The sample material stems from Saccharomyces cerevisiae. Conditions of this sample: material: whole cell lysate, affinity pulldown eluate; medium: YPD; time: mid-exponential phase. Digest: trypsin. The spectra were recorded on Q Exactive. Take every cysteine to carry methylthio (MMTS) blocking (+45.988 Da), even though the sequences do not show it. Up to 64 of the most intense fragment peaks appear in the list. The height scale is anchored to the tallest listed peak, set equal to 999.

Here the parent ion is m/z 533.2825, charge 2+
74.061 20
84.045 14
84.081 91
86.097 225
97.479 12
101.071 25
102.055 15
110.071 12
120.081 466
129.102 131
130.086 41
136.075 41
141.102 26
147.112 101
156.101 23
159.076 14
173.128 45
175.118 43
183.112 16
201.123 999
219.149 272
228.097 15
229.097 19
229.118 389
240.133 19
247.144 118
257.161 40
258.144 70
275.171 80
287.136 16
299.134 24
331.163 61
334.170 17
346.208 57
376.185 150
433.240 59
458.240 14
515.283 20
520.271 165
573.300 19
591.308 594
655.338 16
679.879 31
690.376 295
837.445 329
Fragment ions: 84.045 [immonium Q-NH3], 84.081 [immonium K-NH3], 86.097 [immonium L/I], 101.071 [immonium Q], 120.081 [immonium F], 129.102 [y1-H2O+], 130.086 [y1-NH3+], 147.112 [y1+], 159.076 [internal-AS], 201.123 [a2+], 219.149 [internal-FV-CO], 229.118 [b2+], 247.144 [internal-FV], 257.161 [y2-H2O+], 258.144 [y2-NH3+], 275.171 [y2+], 287.136 [internal-SAQ], 346.208 [y3+], 376.185 [b3+], 433.240 [y4+], 520.271 [y5+], 573.300 [y6-H2O+], 591.308 [y6+], 690.376 [y7+], 837.445 [y8+]
Candidate: DIFVASSAQK, probability 0.99
Modifications: none
Monoisotopic mass: 1064.5502 Da
Backbone bonds with an ion: 8 of 9
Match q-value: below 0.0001
Protein: Tricalbin-3 (TCB3, Q03640)
Protein's organism: Saccharomyces cerevisiae
Precursor neutral mass: 1064.550 Da
Stretches of unproven order: D1-I2